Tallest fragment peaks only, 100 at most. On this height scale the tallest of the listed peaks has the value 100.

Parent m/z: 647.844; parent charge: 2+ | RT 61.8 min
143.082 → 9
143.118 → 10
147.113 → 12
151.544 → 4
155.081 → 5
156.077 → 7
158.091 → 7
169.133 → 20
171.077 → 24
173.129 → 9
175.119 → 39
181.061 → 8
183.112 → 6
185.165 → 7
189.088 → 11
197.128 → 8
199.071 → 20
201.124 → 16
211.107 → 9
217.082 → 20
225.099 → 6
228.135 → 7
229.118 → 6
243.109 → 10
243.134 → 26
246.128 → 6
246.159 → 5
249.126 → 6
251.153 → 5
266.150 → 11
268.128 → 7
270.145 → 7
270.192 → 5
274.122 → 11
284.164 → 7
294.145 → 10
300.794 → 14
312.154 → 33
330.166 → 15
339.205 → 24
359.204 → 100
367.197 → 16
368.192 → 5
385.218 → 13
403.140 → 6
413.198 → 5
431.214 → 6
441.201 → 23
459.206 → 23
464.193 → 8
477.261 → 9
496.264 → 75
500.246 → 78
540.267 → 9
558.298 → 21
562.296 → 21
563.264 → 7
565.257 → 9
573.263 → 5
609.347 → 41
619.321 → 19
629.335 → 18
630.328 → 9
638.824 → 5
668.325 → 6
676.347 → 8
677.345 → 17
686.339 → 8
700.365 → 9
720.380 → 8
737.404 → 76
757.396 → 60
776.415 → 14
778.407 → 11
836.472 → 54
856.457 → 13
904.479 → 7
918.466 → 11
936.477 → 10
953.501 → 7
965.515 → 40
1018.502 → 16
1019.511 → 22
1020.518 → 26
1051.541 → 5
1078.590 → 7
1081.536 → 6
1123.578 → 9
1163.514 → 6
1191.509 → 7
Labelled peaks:
m/z 158.091: y1-NH3
m/z 173.129: internal SL-CO
m/z 175.119: y1
m/z 183.112: internal SL-H2O
m/z 189.088: a2
m/z 199.071: b2-H2O
m/z 201.124: internal SL
m/z 211.107: internal EV-H2O
m/z 217.082: b2
m/z 228.135: internal VQ
m/z 229.118: internal EV
m/z 243.134: internal LE
m/z 312.154: b3-H2O
m/z 330.166: b3
m/z 359.204: y3
m/z 431.214: a4
m/z 441.201: b4-H2O
m/z 459.206: b4
m/z 496.264: y4
m/z 540.267: b5-H2O
m/z 609.347: y5
m/z 668.325: b6-H2O
m/z 686.339: b6
m/z 720.380: y6-NH3
m/z 737.404: y6
m/z 836.472: y7
m/z 918.466: b8-H2O
m/z 936.477: b8
m/z 965.515: y8
m/z 1078.590: y9
ID: ESLEVQIHPSR
Match confidence: almost certain
Monoisotopic mass: 1293.6677 Da; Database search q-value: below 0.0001; Species: Rattus norvegicus; Residues whose order the peaks leave open: E1-S2, P9-S10

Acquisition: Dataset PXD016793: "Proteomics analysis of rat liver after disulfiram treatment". Species sampled: Rattus norvegicus. Conditions of this sample: strain: Sprague-Dawley; material: liver; treatment: disulfiram; dose: 100 mg/kg body weight; medium: standard diet; time: 12 weeks. Proteins were proteolysed with trypsin. The instrument in this experiment was Q Exactive; ions were fragmented by HCD.